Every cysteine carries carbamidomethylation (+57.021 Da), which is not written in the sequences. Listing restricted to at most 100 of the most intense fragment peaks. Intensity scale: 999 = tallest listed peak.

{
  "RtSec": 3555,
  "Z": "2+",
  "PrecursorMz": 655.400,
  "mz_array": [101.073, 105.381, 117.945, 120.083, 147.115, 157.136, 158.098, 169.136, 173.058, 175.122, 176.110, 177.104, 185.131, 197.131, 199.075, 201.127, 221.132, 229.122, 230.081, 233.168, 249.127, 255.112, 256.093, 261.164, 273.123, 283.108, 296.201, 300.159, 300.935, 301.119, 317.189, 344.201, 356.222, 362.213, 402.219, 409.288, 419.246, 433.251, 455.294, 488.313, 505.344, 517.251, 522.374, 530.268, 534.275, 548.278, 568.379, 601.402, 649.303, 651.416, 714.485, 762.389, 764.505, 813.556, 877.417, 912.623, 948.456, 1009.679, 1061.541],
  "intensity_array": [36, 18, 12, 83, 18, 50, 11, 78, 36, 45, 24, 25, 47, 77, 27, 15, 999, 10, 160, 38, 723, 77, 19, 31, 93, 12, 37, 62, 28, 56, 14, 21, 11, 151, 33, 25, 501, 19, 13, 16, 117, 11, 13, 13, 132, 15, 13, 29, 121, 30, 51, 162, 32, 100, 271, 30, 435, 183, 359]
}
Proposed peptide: GDGAPVVIIELVK - fairly high
Mods: none
Theoretical neutral mass: 1308.7653 Da
Bonds covered: 9 of 12
From protein: Large ribosomal subunit protein bL17 (rplQ, A0A1D2LJE7)
Protein positions: 124-136
Measured neutral mass: 1308.785 Da
Order not fixed by the main ion series: G1-D2, E10-V12
Marked peaks:
  147.115 y1
  488.313 y4
  601.402 y5
  714.485 y6
  813.556 y7
  912.623 y8
  1009.679 y9
  505.344 y9^2+
  173.058 b2
  230.081 b3
  301.119 b4
  283.108 b4-18
  273.123 a4
Apparently also in the isolation window: TFLADLDDPFR (2+), giving y1 175.122, b2 249.127, b3 362.213, y3 419.246, b4 433.251, y4 534.275, b5 548.278, y5 649.303, y6 762.389, y7 877.417, y8 948.456, y9 1061.541

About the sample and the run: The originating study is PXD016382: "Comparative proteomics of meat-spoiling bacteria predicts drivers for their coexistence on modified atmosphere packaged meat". The sample: material: bacterial cells; medium: meat simulation medium; time: exponential growth phase. The sample was digested using trypsin. Mass spectrometer: Q Exactive HF-X. Fragmentation method: HCD.